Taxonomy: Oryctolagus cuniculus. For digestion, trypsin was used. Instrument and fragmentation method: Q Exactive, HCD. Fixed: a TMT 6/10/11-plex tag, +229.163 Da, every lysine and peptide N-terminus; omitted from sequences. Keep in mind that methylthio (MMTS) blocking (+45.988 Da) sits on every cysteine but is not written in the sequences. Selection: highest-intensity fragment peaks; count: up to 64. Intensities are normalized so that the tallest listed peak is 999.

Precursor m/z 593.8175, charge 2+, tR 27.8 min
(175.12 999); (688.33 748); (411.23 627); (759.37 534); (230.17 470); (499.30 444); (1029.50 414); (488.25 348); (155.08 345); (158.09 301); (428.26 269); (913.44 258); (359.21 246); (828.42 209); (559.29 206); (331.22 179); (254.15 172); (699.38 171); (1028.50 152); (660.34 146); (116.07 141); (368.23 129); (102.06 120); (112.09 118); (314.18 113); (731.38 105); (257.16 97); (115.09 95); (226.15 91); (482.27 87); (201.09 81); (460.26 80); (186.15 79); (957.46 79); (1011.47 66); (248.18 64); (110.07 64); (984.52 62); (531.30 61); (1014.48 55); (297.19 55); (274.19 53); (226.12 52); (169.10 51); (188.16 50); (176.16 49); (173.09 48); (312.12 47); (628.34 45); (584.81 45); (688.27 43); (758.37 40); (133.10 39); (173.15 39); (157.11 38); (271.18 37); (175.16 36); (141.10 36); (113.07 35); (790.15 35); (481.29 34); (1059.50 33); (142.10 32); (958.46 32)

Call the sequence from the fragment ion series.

The precursor ion (m/z 593.8175, charge 2+) has a neutral mass of 1185.620 Da.

From a start of water plus a proton (19.018), the y ions read from the C-terminal end:
y1 175.12: +156.10 = R
y2 274.19: +99.07 = V
y4 428.26: +154.07 = perhaps G + P (order unknown)
y5 499.30: +71.04 = A
y6 628.34: +129.04 = E
y7 699.38: +71.04 = A
y8 828.42: +129.04 = E
From the last y ion to the intact peptide (MH+): 358.21 = E with the terminal +229.16

Stepping through the b ions from the N-terminus, beginning from a proton (1.007):
b1 359.21: +358.20 = E with the terminal +229.16
b2 488.25: +129.04 = E
b3 559.29: +71.04 = A
b4 688.33: +129.04 = E
b5 759.37: +71.04 = A
b7 913.44: +154.07 = perhaps G + P (order unknown)
Step from the last b ion to MH+ less water: 255.18 = perhaps R + V (order unknown)

From these steps alone: EEAEA<154.07>VR.

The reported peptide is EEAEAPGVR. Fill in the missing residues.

- PG: calculated 154.074, observed 154.07
Whole peptide: calculated 1185.619 Da, measured 1185.620.

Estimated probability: 99%
Assignments: 175.12 (y1), 688.33 (b4), 411.23 (y4-NH3), 759.37 (b5), 230.17 (whole tag), 499.30 (y5), 488.25 (b2), 155.08 (int(PG)), 158.09 (y1-NH3), 428.26 (y4), 913.44 (b7), 359.21 (b1), 828.42 (y8), 559.29 (b3), 331.22 (a1), 254.15 (int(PGV)), 699.38 (y7), 660.34 (a4), 102.06 (Imm-E), 112.09 (Imm-R-NH3), 314.18 (y3-NH3), 731.38 (a5), 257.16 (y2-NH3), 482.27 (y5-NH3), 201.09 (int(EA)), 460.26 (a2), 531.30 (a3), 274.19 (y2), 226.12 (int(APG)), 169.10 (int(AP)), 173.09 (int(EA-CO)), 628.34 (y6), 584.81 (precursor-H2O++), 157.11 (y1-H2O), 141.10 (int(AP-CO))